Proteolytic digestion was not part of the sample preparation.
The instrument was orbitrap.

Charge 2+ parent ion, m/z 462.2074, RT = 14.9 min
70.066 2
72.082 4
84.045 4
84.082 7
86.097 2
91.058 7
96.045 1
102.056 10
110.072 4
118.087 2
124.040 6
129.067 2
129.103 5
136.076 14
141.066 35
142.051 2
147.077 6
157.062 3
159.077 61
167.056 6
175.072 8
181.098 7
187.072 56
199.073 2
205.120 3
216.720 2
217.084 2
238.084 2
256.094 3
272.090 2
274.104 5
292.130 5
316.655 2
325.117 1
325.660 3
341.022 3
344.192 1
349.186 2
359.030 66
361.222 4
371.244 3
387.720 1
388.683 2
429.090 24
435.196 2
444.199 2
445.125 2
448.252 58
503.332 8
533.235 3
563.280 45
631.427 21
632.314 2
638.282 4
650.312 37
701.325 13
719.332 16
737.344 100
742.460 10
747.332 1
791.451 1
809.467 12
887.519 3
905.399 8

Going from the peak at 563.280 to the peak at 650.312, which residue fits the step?
The spacing of 87.032 matches serine (S), whose residue mass is 87.032.

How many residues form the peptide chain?
9 residues in total.

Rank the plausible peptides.
GESSDSRSV (99%)

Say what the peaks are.
118.087 y1
205.120 y2
361.222 y3
448.252 y4
563.280 y5
650.312 y6
325.660 y6(2+)
737.344 y7
187.072 b2
274.104 b3
344.192 y3-NH3
316.655 y6-H2O(2+)
719.332 y7-H2O
256.094 b3-H2O
159.077 a2
147.077 internal SS-CO
157.062 internal SS-H2O
175.072 internal SS
199.073 internal ES-H2O
217.084 internal ES
72.082 imm(V)
84.045 imm(E-H2O)
102.056 imm(E)

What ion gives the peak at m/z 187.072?
Ion b2 is the peak at m/z 187.072: the first 2 residues (GE), charge 1+.

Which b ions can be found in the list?
b2 and b3.

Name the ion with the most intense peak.
The signal at m/z 737.344 is annotated y7: the last 7 residues (SSDSRSV), charge 1+.

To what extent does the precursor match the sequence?
The error is +1.1 ppm, given a calculated m/z of 462.2069.